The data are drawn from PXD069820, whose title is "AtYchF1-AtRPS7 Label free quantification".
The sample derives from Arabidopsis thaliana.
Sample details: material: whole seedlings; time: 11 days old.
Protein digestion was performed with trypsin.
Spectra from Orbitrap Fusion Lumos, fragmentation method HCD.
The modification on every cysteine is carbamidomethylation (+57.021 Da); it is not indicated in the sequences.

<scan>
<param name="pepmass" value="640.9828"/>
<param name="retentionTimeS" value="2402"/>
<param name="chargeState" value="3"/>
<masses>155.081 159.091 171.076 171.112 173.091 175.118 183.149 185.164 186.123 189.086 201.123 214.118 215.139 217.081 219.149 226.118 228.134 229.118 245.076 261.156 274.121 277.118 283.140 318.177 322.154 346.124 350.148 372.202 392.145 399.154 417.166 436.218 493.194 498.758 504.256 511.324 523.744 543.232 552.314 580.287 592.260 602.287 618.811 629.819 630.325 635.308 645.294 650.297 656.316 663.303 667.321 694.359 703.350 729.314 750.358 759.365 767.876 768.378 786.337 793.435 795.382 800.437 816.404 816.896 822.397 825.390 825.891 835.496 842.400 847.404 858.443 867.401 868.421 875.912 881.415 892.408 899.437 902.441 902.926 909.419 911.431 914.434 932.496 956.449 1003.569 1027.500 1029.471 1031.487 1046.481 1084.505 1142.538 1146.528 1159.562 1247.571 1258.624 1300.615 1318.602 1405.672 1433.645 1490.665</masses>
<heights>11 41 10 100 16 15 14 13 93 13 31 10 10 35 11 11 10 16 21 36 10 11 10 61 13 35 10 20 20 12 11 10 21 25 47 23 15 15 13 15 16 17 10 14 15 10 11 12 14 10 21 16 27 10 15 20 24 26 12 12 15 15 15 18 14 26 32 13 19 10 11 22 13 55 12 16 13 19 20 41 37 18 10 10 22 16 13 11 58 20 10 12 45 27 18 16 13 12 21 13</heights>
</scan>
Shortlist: {"VATDEFVLHNQYWGKN": "high"}
Modified residues: none; Molecular formula: C88H125N23O26; Calculated monoisotopic mass: 1919.9166 Da; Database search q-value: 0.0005; Precursor neutral mass: 1919.927 Da; Stretches of unproven order: K15-N16
Matched peaks: int(AT-H2O) at 155.081, W immonium at 159.091, b2 at 171.112, int(AT) at 173.091, int(GK) at 186.123, int(TD-CO) at 189.086, int(TD) at 217.081, int(DE) at 245.076, y2 at 261.156, int(EF) at 277.118, y3 at 318.177, int(YW-CO) at 322.154, int(TDE) at 346.124, int(YW) at 350.148, int(WGK) at 372.202, int(DEF) at 392.145, int(TDEF) at 493.194, y4 at 504.256, y8^2 at 523.744, int(HNQY) at 543.232, y9^2 at 580.287, b11-H2O^2 at 618.811, y10^2 at 629.819, y10^2 iso1 at 630.325, prec-NH3^3 at 635.308, b6-H2O at 645.294, y5-NH3 at 650.297, b6 at 663.303, y5 at 667.321, y11^2 at 703.350, y12-NH3^2 at 759.365, y12^2 at 767.876, y12^2 iso1 at 768.378, y6 at 795.382, y13^2 at 825.390, y13^2 iso1 at 825.891, y14-NH3^2 at 867.401, y14^2 at 875.912, y15-NH3^2 at 902.926, y7 at 909.419, y15^2 at 911.431, y8 at 1046.481, y9-NH3 at 1142.538, y9 at 1159.562, y10 at 1258.624